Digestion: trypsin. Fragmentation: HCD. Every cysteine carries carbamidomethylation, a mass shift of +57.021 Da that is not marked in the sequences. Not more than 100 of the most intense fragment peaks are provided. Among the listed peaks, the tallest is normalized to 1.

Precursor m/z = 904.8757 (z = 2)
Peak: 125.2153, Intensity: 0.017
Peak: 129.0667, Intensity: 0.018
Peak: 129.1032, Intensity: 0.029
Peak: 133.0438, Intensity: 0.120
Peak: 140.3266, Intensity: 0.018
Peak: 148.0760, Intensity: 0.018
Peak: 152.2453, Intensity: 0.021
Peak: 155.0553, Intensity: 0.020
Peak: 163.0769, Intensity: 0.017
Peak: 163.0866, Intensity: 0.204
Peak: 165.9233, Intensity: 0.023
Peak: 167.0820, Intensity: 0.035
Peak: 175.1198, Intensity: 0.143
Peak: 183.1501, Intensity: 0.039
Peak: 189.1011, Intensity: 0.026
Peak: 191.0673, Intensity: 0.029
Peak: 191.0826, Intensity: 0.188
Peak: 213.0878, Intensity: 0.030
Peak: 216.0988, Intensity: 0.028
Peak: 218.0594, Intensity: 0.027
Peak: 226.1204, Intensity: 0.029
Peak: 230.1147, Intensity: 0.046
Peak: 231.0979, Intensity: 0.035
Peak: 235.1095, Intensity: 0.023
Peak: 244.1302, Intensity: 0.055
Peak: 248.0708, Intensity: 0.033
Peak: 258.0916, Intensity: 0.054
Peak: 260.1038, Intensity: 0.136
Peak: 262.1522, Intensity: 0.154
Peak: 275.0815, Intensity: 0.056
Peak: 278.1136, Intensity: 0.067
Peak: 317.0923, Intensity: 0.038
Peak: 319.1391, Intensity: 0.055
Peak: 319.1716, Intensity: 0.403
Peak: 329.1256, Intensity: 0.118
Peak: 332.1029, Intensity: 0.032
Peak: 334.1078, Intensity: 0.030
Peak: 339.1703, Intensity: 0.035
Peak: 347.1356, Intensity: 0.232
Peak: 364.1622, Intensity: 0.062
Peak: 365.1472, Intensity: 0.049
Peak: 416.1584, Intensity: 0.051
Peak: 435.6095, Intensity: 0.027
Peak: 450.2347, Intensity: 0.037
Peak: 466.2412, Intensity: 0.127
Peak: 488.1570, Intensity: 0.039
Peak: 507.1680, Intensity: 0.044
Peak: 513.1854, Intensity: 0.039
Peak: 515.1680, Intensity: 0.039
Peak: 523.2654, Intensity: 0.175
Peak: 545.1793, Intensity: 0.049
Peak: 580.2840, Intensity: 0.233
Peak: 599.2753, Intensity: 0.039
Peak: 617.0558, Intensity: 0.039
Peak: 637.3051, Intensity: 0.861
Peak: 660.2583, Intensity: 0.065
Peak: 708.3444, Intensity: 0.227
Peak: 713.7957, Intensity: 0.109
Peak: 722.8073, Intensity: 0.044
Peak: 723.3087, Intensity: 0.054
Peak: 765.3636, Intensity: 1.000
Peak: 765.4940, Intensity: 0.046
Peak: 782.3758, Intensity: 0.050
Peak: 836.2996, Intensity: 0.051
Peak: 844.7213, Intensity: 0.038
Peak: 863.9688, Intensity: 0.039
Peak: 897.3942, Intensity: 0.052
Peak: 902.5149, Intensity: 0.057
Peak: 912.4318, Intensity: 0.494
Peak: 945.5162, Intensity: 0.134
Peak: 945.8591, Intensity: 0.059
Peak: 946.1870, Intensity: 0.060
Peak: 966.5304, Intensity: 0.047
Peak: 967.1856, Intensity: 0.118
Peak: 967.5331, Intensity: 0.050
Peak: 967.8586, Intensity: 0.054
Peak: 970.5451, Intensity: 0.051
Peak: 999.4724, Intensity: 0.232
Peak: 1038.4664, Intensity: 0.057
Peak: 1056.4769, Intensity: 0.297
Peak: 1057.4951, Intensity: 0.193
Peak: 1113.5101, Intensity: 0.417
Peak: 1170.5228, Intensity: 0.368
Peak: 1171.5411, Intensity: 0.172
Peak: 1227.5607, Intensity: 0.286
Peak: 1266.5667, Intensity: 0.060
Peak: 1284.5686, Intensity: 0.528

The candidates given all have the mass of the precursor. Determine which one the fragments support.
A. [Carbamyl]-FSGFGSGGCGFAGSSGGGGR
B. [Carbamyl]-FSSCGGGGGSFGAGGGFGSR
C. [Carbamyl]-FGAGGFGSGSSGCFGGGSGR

B, [Carbamyl]-FSSCGGGGGSFGAGGGFGSR.

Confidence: 0.99
Fragment assignments:
- int. GA, 129.0667
- immonium C(cam), 133.0438
- a1, 163.0866
- y1, 175.1198
- b1, 191.0826
- int. CG, 218.0594
- int. SF, 235.1095
- int. SC, 248.0708
- b2-H2O, 260.1038
- y2, 262.1522
- int. CGG, 275.0815
- b2, 278.1136
- int. GGGF, 319.1391
- y3, 319.1716
- int. CGGG, 332.1029
- b3-H2O, 347.1356
- b3, 365.1472
- y4, 466.2412
- b4-H2O, 507.1680
- y5, 523.2654
- y6, 580.2840
- y7, 637.3051
- y8, 708.3444
- y17-H2O 2+, 713.7957
- y17 2+, 722.8073
- y17 2+ iso1, 723.3087
- y9, 765.3636
- y10, 912.4318
- y11, 999.4724
- y12-H2O, 1038.4664
- y12, 1056.4769
- y13, 1113.5101
- y14, 1170.5228
- y15, 1227.5607
- y16-H2O, 1266.5667
- y16, 1284.5686